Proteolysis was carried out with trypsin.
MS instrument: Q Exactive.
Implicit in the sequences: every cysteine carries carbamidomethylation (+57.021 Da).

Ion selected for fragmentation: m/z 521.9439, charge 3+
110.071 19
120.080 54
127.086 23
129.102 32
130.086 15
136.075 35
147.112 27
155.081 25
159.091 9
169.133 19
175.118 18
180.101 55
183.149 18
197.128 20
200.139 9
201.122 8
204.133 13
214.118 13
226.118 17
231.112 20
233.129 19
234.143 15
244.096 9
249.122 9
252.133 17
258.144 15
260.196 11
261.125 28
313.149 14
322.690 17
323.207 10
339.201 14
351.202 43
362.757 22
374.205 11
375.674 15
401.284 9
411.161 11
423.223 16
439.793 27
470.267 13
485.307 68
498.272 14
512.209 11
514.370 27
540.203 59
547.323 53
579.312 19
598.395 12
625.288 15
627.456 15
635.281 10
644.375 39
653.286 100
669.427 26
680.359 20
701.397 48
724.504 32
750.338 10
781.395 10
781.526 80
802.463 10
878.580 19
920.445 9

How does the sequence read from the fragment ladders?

For the precursor at m/z 521.9439 in charge state 3+, the neutral mass is 1562.810 Da.

y series (read from the C-terminus; start 19.018, water plus a proton):
y1 147.112: +128.094 = K
y2 204.133: +57.021 = G
y3 351.202: +147.069 = F
y5 547.323: +196.121 = possibly P + V (order not shown)
y6 644.375: +97.052 = P
y7 701.397: +57.022 = G
Difference between MH+ and the last y ion: 862.42 = a gap, not read here

In the b series, reading runs from the N-terminus and begins at a proton (1.007):
b? 411.161: +410.154 = a gap, not read here
b? 540.203: +129.042 = E
b? 653.286: +113.083 = L/I
b? 750.338: +97.052 = P
b? 920.445: +170.107 = possibly A + V, or G + L/I (order not shown)

b 750.338 plus y 701.397 differs from the neutral mass plus two protons by 113.09 = L/I

Result: {410.154}ELPLGP{196.121}FGK, incomplete where a mass is shown. L stands for leucine or isoleucine, which have the same mass.

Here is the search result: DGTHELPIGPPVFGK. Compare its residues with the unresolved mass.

DGTH accounts for the 410.154 gap (calc. 410.155).
PV accounts for the 196.121 gap (calc. 196.121).
Whole peptide: calculated 1562.809 Da, measured 1562.810.

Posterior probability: 99%
Fragment ions: 110.071 [immonium H] | 120.080 [immonium F] | 129.102 [y1-18] | 130.086 [y1-17] | 147.112 [y1] | 204.133 [y2] | 252.133 [GPP internal] | 322.690 [y6^2] | 351.202 [y3] | 375.674 [b7^2] | 411.161 [b4] | 498.272 [PPVFG internal] | 512.209 [a5] | 540.203 [b5] | 547.323 [y5] | 625.288 [a6] | 635.281 [b6-18] | 644.375 [y6] | 653.286 [b6] | 701.397 [y7] | 750.338 [b7] | 920.445 [b9]